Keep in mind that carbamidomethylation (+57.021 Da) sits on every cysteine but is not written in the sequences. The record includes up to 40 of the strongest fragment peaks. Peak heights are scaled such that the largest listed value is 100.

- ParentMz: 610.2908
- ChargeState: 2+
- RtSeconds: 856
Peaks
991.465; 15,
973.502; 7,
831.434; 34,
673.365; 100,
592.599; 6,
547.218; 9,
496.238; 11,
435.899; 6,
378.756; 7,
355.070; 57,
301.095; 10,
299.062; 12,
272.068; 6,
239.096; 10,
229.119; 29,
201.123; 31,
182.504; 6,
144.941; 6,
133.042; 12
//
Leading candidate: VECSAPQTTAR
Confidence in the match: 0.90
Modified residues: only the fixed ones | Molecular formula: C48H82N16O19S | Theoretical neutral mass: 1218.5663 Da | Matched intensity: 65% | Cleavages seen: 3 of 10 | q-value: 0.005 | Protein match: Lysine--tRNA ligase (lysS, Q54TY4) | Species: Dictyostelium discoideum
Fragment matches: {"C(cam) immonium": 133.042, "a2": 201.123, "b2": 229.119, "y9^2+": 496.238, "b5": 547.218, "y6": 673.365, "y8": 831.434, "y9": 991.465}

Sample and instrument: The sample was sourced from Dictyostelium discoideum. Conditions of this sample: strain: AX3; genotype: wild type; treatment: immunoprecipitation with anti-O-Ser-fucose antibody; extract: anti-FOS immunoprecipitate. Cleaved with trypsin. Mass spectrometer: Q Exactive Plus. Fragmentation method: HCD.